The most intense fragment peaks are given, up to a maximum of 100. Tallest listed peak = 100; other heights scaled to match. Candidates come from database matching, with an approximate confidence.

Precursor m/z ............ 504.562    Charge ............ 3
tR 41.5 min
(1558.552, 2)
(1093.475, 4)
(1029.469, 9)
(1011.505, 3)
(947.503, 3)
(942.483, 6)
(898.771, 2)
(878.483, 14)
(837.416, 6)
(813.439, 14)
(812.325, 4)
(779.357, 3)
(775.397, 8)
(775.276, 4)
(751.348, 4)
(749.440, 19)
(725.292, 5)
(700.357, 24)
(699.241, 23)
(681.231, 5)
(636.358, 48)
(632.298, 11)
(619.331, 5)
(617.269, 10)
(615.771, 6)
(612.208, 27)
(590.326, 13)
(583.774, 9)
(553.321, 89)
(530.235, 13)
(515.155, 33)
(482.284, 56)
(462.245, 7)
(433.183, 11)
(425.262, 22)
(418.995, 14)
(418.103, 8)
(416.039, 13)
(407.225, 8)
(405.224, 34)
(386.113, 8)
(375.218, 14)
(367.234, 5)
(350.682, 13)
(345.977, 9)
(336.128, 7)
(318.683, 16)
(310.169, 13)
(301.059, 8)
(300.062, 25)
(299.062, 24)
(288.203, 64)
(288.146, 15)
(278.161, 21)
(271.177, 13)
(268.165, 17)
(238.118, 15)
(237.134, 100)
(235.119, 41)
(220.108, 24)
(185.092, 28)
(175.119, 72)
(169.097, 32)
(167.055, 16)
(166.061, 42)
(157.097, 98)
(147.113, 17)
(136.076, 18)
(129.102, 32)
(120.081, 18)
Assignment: SPPHC(+47.98)ELM(+15.99)AGHLR [very likely, 90%]
Mods: trioxidation on C5 and oxidation on M8 | Elemental formula: C61H98N20O21S2 | Intensity explained: 52% | Bond coverage: 11 of 12
Fragment matches: 157.097 a_2 | 175.119 y_1 | 185.092 b_2 | 271.177 y_2-NH3 | 288.203 y_2 | 318.683 y_6-CH4SO++ | 350.682 y_6++ | 386.113 int PHC(+47.98) | 407.225 y_7++ | 418.103 int HC(+47.98)E | 425.262 y_3 | 482.284 y_4 | 515.155 int PHC(+47.98)E | 553.321 y_5 | 583.774 y_10-CH4SO++ | 612.208 int PPHC(+47.98)E | 615.771 y_10++ | 636.358 y_6-CH4SO | 681.231 b_6-H2O | 699.241 b_6 | 700.357 y_6 | 725.292 int PPHC(+47.98)EL | 749.440 y_7-CH4SO | 775.276 int PHC(+47.98)ELM(+15.99) | 812.325 b_7 | 813.439 y_7 | 878.483 y_8-CH4SO | 942.483 y_8 | 1093.475 y_9

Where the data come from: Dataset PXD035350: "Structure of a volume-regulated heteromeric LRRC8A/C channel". Species listed for the study: Homo sapiens and Mus musculus. Digestion protease: trypsin. The data come from Orbitrap Exploris 480.